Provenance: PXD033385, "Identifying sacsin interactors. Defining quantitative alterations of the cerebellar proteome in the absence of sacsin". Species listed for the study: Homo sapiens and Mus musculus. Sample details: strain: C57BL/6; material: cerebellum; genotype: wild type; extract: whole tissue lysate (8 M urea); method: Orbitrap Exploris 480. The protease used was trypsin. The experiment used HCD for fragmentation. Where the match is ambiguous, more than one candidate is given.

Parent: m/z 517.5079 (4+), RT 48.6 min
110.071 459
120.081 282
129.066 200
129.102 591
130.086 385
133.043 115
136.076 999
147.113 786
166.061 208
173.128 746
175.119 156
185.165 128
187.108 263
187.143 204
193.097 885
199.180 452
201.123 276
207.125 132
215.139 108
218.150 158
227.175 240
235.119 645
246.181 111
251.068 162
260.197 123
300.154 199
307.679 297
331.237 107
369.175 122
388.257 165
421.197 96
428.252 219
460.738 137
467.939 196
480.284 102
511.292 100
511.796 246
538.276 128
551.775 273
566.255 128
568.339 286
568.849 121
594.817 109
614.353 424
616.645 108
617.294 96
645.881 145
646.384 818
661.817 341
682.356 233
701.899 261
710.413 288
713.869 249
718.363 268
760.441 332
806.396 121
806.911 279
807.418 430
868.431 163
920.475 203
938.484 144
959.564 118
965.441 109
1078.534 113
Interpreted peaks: 147.113 = y1 | 246.181 = y2 | 388.257 = y4 | 614.353 = y6 | 307.679 = y6 2+ | 551.775 = y10 2+ | 713.869 = y13 2+ | 806.911 = y14 2+ | 538.276 = y14 3+ | 661.817 = b11 2+ | 129.102 = y1-H2O | 130.086 = y1-NH3 | 193.097 = a2 | 369.175 = int PEAA | 421.197 = int PHW | 682.356 = int PARIDE | 110.071 = Imm-H | 136.076 = Imm-Y | 807.418 = y14 2+ iso1
Assignment: GYPHWPARIDEMPEAAVK (confidence 0.90)
Modifications: none; Molecular formula: C94H139N25O26S; Mass error: -0.9 ppm; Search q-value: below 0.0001; Order not shown by the fragments: G1-H4, P6-R8, I9-E11, P13-E14